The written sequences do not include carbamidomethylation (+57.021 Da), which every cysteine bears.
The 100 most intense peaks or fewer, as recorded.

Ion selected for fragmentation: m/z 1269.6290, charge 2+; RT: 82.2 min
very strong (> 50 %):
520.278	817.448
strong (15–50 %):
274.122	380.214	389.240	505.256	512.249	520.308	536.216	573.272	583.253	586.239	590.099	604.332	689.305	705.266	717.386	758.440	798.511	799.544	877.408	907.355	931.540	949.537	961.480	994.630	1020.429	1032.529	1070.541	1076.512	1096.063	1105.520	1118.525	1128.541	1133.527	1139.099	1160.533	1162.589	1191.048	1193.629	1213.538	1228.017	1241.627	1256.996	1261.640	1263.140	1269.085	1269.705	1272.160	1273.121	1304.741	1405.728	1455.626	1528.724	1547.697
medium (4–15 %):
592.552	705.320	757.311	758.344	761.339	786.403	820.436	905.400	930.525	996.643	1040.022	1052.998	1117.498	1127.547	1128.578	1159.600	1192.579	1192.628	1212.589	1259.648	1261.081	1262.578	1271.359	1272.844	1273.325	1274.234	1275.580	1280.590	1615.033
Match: LCNSETSLDLFVNDLPTVMIEK (prob. 99%)
Modifications: only the fixed ones; Bond coverage: 11 of 21; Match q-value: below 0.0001; Protein match: PKD domain containing protein (Fjoh_1123, A5FKW5); Taxon: Flavobacterium johnsoniae
Annotated peaks: [(274.122, "b2"), (389.240, "y3"), (520.278, "y4"), (817.448, "y7"), (877.408, "a8"), (905.400, "b8"), (930.525, "y8"), (1020.429, "b9"), (1032.529, "y18²⁺"), (1159.600, "y10"), (1262.578, "b11-H2O"), (1280.590, "b11"), (1405.728, "y12")]

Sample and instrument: The analysed material came from Flavobacterium johnsoniae. Experimental condition: medium: CYE medium. Protease: trypsin. Source instrument: timsTOF Pro.